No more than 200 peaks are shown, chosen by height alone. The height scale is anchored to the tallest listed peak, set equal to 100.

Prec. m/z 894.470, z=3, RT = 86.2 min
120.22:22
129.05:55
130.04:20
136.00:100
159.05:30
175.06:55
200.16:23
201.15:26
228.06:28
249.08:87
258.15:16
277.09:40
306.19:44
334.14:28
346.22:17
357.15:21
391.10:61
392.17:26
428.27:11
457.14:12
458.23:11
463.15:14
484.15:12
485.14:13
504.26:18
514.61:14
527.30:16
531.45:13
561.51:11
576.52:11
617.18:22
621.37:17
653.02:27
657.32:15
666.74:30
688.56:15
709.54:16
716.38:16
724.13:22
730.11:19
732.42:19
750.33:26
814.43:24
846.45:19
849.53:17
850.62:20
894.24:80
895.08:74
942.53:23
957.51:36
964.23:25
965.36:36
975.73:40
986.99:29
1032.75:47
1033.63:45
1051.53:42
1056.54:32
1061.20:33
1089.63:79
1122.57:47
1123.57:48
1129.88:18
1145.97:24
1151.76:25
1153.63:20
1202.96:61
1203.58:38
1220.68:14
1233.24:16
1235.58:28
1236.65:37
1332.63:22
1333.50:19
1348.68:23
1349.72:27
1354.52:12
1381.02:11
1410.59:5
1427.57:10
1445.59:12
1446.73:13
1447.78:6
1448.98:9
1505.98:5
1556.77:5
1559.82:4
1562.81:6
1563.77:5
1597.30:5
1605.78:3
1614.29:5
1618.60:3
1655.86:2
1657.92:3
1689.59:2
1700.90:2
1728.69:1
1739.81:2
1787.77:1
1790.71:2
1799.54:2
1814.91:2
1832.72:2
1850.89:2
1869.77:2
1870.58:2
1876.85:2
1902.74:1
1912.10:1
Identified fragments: 346.22: y(3) | 621.37: y(5) | 750.33: y(6) | 849.53: y(7) | 1051.53: y(9) | 1122.57: y(10) | 1235.58: y(11) | 1348.68: y(12) | 1447.78: y(13) | 1562.81: y(14) | 975.73: y(17)^2+ | 1032.75: y(18)^2+ | 1089.63: y(19)^2+ | 1145.97: y(20)^2+ | 1202.96: y(21)^2+ | 277.09: b(2) | 391.10: b(3) | 504.26: b(4) | 617.18: b(5) | 732.42: b(6) | 1446.73: b(12) | 1559.82: b(13) | 129.05: y(1)-H2O | 258.15: y(2)-NH3 | 965.36: b(8)-NH3 | 1814.91: b(16)-H2O | 957.51: b(17)-H2O^2+ | 249.08: a(2) | 724.13: b(12)^2+ or y(13)^2+ | 850.62: y(15)^2+ or b(15)-H2O^2+ | 136.00: Imm-Y | 1563.77: y(14) 13C
Matches:
* YLNLLDYSHN[Deamidated]VLLASDVEQFAKK - likely
Observed mass: 2680.388 Da

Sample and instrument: The protein sample was treated with trypsin for digestion. Tandem mass spectra were obtained on Orbitrap Fusion by means of HCD fragmentation. MS2 resolution: low (0.5 m/z tolerance).